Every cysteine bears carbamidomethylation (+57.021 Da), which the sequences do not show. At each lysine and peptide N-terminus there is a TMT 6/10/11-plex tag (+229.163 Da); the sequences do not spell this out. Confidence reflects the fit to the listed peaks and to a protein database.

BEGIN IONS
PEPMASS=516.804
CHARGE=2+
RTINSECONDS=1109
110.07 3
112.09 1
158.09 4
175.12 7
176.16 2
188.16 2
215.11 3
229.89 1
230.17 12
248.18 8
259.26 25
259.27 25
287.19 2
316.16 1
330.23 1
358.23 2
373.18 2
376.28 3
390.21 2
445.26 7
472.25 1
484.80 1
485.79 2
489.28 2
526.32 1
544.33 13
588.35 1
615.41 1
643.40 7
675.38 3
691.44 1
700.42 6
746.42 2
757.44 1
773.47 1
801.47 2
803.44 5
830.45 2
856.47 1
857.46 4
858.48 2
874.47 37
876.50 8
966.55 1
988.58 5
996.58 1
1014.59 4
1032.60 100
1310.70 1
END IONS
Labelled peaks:
y1+	175.12
y4+	390.21
y5+	489.28
y6+	588.35
y7+	675.38
y8+	746.42
b1+	287.19
b2+	358.23
b3+	445.26
b4+	544.33
b5+	643.40
b6+	700.42
b7+	801.47
y1-NH3+	158.09
y2-NH3+	215.11
y3-NH3+	316.16
y4-NH3+	373.18
y5-NH3+	472.25
b4-H2O+	526.32
a2+	330.23
a5+	615.41
a7+	773.47
parent+	1032.60
imm. R-NH3	112.09
cleaved tag	230.17
First choice: GASVVGTGR
Confidence: confident
Modifications: only the fixed ones
Chemical formula: C40[13C]4H78N13[15N]O14
Calculated mass: 1031.5926 Da
Explained intensity: 56%
Cleavages seen: 8 of 8
Termini: one end was not made by the enzyme
Stretches of unproven order: none

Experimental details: The analysed material came from Bacillus subtilis PY79. Experimental condition: strain: PY79; material: mature spores; extract: high pH reversed-phase peptide fraction; fraction: 4. Proteolytic enzyme: trypsin. The instrument was Orbitrap Fusion.